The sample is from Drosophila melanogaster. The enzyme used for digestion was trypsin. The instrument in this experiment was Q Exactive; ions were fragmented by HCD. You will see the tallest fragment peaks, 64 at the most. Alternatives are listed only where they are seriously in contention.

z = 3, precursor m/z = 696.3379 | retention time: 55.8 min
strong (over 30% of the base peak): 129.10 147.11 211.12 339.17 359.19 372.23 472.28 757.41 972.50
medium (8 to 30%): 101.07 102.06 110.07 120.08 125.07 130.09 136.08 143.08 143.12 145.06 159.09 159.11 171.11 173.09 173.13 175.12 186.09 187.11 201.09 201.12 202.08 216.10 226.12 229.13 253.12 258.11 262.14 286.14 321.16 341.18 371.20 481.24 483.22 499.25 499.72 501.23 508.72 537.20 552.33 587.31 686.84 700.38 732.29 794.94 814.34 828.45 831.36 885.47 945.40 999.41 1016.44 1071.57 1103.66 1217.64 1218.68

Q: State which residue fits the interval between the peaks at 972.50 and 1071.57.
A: The residue mass of valine (V) is 99.07, which matches the gap of 99.07.

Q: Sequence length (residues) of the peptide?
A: 23 amino acid residues.

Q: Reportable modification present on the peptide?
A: None to report.

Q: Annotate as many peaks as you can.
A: 147.11 y1+ | 262.14 y2+ | 359.19 y3+ | 472.28 y4+ | 587.31 y5+ | 700.38 y6+ | 757.41 y7+ | 828.45 y8+ | 885.47 y9+ | 972.50 y10+ | 1071.57 y11+ | 145.06 b2+ | 732.29 b9+ | 831.36 b10+ | 945.40 b11+ | 1016.44 b12+ | 129.10 y1-H2O+ | 130.09 y1-NH3+ | 341.18 y3-H2O+ | 814.34 b10-NH3+ | 999.41 b12-NH3+ | 143.12 internal AV-CO | 159.11 internal VS-CO | 171.11 internal AV | 186.09 internal AN | 187.11 internal VS | 202.08 internal NS | 216.10 internal SGA | 286.14 internal GLD

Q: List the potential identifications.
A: SGSGANNSGVNAVSGAGLDLPDK - 99%